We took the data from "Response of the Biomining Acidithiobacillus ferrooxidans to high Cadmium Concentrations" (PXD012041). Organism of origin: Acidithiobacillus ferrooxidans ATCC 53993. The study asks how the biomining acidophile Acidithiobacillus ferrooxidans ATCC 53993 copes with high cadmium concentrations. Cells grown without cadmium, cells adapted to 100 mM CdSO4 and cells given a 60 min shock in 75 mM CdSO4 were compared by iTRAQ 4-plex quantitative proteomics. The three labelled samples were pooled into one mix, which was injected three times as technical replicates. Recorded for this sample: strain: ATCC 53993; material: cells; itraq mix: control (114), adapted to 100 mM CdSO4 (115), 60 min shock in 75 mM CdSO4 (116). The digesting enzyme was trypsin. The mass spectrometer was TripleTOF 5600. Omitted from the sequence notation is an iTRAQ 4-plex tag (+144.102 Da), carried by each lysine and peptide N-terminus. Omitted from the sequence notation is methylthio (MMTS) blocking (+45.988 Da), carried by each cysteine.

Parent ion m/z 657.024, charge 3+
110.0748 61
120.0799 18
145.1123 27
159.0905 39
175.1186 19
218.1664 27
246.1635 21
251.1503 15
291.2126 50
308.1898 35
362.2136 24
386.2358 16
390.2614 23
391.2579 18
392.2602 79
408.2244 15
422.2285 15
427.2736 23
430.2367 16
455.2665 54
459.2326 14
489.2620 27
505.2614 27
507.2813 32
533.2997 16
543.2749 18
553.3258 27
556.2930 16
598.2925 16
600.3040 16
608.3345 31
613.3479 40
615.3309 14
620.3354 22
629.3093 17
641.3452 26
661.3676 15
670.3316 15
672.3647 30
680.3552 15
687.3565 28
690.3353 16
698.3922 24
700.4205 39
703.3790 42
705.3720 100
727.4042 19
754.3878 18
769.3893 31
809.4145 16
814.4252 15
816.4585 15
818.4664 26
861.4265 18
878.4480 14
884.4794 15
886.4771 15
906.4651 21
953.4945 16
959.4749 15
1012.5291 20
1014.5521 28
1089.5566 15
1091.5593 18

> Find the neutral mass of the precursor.
The m/z less the proton mass (1.00728), all multiplied by 3, is 1968.050 Da.

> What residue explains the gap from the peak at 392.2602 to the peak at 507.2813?
Gap of 115.0211 observed, consistent with residue mass 115.0269 for aspartate (D).

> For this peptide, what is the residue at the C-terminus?
Lysine (K).

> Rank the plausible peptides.
TPPIFWQHLPTDTK
P(correct): 99%

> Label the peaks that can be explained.
291.2126 is y1+ | 392.2602 is y2+ | 507.2813 is y3+ | 608.3345 is y4+ | 705.3720 is y5+ | 818.4664 is y6+ | 700.4205 is b5+ | 886.4771 is b6+ | 1014.5521 is b7+ | 533.2997 is y8-H2O++ | 672.3647 is b10-H2O++ | 218.1664 is a1+ | 120.0799 is immonium F | 159.0905 is immonium W

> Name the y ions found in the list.
y1, y2, y3, y4, y5 and y6.

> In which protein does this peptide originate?
YbhB/YbcL family Raf kinase inhibitor-like protein (DN052_12595, A0A2W1KCW1), residues 29 to 42.

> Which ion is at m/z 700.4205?
The m/z 700.4205 peak is b5+, meaning the first 5 residues (TPPIF), charge 1+.

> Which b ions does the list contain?
b5, b6 and b7.